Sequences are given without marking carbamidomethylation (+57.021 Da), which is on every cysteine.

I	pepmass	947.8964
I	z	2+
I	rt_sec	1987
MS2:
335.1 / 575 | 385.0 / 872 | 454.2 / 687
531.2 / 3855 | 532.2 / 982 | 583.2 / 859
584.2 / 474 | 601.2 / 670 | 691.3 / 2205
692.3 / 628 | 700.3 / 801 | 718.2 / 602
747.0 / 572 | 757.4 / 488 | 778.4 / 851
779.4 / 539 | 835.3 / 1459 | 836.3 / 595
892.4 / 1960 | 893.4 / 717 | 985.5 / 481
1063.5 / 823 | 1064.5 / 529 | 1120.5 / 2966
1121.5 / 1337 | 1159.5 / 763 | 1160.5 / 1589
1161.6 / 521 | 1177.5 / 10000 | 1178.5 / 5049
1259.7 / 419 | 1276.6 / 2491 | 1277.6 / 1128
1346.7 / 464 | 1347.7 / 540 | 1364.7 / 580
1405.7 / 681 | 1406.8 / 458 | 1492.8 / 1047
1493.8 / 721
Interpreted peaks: 335.1: y2; 531.2: y4; 532.2: y4 M+1; 601.2: b5-H2O; 691.3: y5; 692.3: y5 M+1; 700.3: b6-H2O; 718.2: b6; 747.0: y15^2; 757.4: b7-H2O; 778.4: y6; 779.4: y6 M+1; 835.3: y7; 836.3: y7 M+1; 892.4: y8; 893.4: y8 M+1; 985.5: b10-H2O; 1063.5: y10; 1064.5: y10 M+1; 1120.5: y11; 1121.5: y11 M+1; 1159.5: y12-H2O; 1160.5: y12-NH3; 1161.6: y12-NH3 M+1; 1177.5: y12; 1178.5: y12 M+1; 1259.7: y13-NH3; 1276.6: y13; 1277.6: y13 M+1; 1346.7: b14-H2O; 1364.7: b14; 1405.7: y14; 1406.8: y14 M+1; 1492.8: y15; 1493.8: y15 M+1
Candidate sequences:
1. ECISEVGGNGGGSCPVCR - 99%
Mods: only the fixed ones
Molecular formula: C72H119N25O29S3
Mass error: +0.8 ppm
Matched intensity: 94%
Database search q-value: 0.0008
Order not shown by the fragments: E1-I3, N9-G10, P15-V16, C17-R18

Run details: The study's record names Mus musculus and Rattus norvegicus. Conditions of this sample: material: brain membrane fraction; treatment: affinity purification with anti-NLGN3; method: Orbitrap Elite, CID top10. Cleavage enzyme: trypsin. Peptides were fragmented with CID. Expect fragment mass errors of up to 0.5 m/z.